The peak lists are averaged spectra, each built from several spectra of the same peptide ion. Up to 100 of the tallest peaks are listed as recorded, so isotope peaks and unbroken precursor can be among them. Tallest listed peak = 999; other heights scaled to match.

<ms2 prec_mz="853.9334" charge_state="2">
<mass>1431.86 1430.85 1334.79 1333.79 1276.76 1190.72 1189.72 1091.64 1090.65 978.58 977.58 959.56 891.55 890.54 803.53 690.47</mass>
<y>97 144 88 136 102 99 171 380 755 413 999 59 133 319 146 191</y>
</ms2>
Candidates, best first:
1. EFPGSVISSIDATVER | high
Modifications: none
Formula: C74H119N19O27
Monoisotopic mass: 1705.8523 Da
Matched intensity: 100%
Bonds covered: 9 of 15
Order not shown by the fragments: E1-F2, D11-R16
Fragment ions: 690.47 is y6 | 803.53 is y7 | 890.54 is y8 | 891.55 is y8 isotope | 959.56 is y9-18 | 977.58 is y9 | 978.58 is y9 isotope | 1090.65 is y10 | 1091.64 is y10 isotope | 1189.72 is y11 | 1190.72 is y11 isotope | 1276.76 is y12 | 1333.79 is y13 | 1334.79 is y13 isotope | 1430.85 is y14 | 1431.86 is y14 isotope

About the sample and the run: Species: Zea mays. Fragmented using HCD. The fragment scans are low resolution (about ±0.5 m/z).